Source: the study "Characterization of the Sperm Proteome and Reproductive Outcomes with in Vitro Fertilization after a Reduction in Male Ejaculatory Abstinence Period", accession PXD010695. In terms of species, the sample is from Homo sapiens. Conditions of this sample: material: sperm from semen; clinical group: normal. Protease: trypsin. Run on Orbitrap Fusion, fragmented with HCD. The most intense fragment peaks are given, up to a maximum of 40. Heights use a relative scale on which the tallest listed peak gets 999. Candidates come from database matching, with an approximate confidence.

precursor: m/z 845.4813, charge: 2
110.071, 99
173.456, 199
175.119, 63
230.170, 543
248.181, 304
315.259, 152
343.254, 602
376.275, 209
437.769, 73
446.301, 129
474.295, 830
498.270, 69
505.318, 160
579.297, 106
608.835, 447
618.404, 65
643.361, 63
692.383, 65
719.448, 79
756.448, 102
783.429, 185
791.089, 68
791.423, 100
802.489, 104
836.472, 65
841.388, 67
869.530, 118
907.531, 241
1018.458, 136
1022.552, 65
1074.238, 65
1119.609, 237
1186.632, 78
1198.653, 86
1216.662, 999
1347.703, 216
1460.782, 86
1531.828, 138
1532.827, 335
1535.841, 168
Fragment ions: 376.275 (y1 +K(tmt)), 505.318 (y2 +E), 618.404 (y3 +I), 719.448 (y4 +T), 907.531 (y6 +ST), 1022.552 (y7 +D), 1119.609 (y8 +P), 1216.662 (y9 +P), 608.835 (y9 2+), 1347.703 (y10 +M), 343.254 (b1 +(tmt)-L), 474.295 (b2 +M), 783.429 (b5 +PPD), 802.489 (y5-H2O), 1198.653 (y9-H2O), 315.259 (a1), 446.301 (a2), 836.472 (parent-H2O 2+), 230.170 (cleaved tag)
What it could be:
1. (tmt)-LMPPDSTTIEK(tmt) | 99%
PTMs: a TMT 6/10/11-plex tag on the N-terminus and a TMT 6/10/11-plex tag on K11
Molecular formula: C69[13C]8H130N14[15N]2O23S
Precursor error: +3.3 ppm
Bond coverage: 9 of 10
Precursor neutral mass: 1688.948 Da